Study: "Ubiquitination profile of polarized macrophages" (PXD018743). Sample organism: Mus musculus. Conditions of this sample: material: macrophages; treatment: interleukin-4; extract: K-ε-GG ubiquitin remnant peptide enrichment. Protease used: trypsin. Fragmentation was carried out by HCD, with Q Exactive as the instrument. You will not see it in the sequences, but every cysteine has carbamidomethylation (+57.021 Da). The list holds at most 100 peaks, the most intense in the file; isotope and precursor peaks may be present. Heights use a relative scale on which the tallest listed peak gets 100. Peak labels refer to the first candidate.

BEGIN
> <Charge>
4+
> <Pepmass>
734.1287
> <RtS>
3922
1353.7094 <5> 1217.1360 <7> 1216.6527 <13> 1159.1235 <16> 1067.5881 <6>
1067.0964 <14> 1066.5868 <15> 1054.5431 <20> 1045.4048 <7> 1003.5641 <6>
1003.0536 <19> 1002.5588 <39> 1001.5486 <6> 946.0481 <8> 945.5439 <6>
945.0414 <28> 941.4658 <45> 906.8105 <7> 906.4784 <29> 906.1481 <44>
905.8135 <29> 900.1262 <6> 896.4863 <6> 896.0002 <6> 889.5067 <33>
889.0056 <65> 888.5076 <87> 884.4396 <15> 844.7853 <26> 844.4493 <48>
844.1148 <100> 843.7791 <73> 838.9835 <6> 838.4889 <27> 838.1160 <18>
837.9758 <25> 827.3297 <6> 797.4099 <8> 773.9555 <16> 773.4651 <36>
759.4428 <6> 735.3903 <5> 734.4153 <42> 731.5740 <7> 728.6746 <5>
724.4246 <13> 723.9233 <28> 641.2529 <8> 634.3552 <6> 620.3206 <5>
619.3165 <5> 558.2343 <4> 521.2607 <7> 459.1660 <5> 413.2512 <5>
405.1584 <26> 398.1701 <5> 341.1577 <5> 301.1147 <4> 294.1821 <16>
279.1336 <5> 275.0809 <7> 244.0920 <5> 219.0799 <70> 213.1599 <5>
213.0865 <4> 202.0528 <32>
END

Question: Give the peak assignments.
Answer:
mz,ion
294.1821,y2
723.9233,y12++
773.4651,y13++
837.9758,y14++
888.5076,y15++
945.0414,y16++
1002.5588,y17++
1066.5868,y18++
1159.1235,y20++
1216.6527,y21++
843.7791,y22+++
905.8135,y23+++
219.0799,b2
405.1584,b3
1045.4048,b9
341.1577,b3-CH4SO
213.0865,PD internal
244.0920,QD internal
301.1147,DGQ internal
641.2529,PDGQQD internal
724.4246,y12++ iso1
844.1148,y22+++ iso1
844.4493,y22+++ iso2
844.7853,y22+++ iso3
889.0056,y15++ iso1
889.5067,y15++ iso2
906.1481,y23+++ iso1
906.4784,y23+++ iso2
906.8105,y23+++ iso3
945.5439,y16++ iso1
946.0481,y16++ iso2
1003.0536,y17++ iso1
1003.5641,y17++ iso2
1067.0964,y18++ iso1

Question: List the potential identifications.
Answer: AM(+15.99)WPDGQQDITEVTK(+114.04)RPLTAGTLFK
Confidence in the match: very high